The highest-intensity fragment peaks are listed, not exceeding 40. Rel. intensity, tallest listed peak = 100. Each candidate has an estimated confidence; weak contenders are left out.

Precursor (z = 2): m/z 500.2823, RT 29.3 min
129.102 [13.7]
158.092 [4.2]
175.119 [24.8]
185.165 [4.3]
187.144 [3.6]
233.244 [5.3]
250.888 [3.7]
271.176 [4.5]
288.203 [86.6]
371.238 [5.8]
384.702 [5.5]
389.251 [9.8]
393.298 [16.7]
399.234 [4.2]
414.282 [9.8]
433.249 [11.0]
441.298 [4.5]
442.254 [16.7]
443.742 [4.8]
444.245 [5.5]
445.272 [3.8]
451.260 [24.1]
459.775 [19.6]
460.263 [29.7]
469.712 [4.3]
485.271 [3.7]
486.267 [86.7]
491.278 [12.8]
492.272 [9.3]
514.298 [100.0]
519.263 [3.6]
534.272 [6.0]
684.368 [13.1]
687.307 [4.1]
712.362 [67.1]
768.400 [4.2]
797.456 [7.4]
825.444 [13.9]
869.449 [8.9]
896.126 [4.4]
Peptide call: LTRDPELR, fairly confident, 95%
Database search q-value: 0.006 | Stretches of unproven order: T2-R3, P5-E6
What each peak is:
175.119 y1
288.203 y2
514.298 y4
443.742 y7^2
371.238 b3
486.267 b4
712.362 b6
825.444 b7
158.092 y1-NH3
271.176 y2-NH3
399.234 y3-H2O
768.400 y6-NH3
384.702 y6-NH3^2
869.449 y7-NH3
187.144 a2
684.368 a6
797.456 a7
491.278 parent-H2O^2

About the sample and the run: Conditions of this sample: organism: Lactiplantibacillus plantarum; strain: PCM 2675; material: extracellular vesicles; medium: MRS agar. Cleavage enzyme: trypsin. MS/MS acquired on Q Exactive HF.